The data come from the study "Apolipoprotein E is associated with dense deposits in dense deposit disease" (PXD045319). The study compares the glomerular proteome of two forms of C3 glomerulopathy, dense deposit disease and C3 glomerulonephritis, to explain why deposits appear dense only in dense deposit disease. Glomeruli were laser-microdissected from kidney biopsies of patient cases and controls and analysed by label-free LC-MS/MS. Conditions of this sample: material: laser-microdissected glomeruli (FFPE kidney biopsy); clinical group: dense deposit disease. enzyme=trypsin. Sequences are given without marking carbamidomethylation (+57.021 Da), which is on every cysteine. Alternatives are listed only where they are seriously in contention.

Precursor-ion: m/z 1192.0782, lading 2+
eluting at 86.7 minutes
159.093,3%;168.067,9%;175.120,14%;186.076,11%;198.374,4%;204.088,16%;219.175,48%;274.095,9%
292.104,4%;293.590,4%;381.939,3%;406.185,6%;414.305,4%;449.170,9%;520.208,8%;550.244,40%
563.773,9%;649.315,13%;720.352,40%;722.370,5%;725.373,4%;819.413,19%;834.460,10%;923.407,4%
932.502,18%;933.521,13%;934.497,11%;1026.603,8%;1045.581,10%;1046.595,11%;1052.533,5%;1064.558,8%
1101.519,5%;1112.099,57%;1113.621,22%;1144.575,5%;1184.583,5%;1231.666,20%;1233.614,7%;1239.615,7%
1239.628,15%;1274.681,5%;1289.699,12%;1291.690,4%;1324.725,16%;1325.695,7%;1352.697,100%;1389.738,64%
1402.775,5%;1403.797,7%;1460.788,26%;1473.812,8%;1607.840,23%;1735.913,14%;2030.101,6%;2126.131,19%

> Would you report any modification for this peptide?
Yes. Modification(s): deamidation on N2.

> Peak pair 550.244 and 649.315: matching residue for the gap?
The residue matching the gap of 99.071 is valine (V), residue mass 99.068.

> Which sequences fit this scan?
#1 AN(deam)FDAQQFAGTWLLVAVGSACR (prob. 95%)

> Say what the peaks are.
175.12 y1
406.19 y3
550.24 y5
649.32 y6
720.35 y7
819.41 y8
932.50 y9
1045.58 y10
1231.67 y11
1389.74 y13
1460.79 y14
1607.84 y15
1735.91 y16
449.17 b4
520.21 b5
923.41 b8
722.37 y14-NH3++
159.09 imm(W)

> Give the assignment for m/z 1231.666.
m/z 1231.666: y11, the last 11 residues (WLLVAVGSACR), charge 1+.

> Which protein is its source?
Complement component C8 gamma chain (C8G, P07360), residues 40 to 61.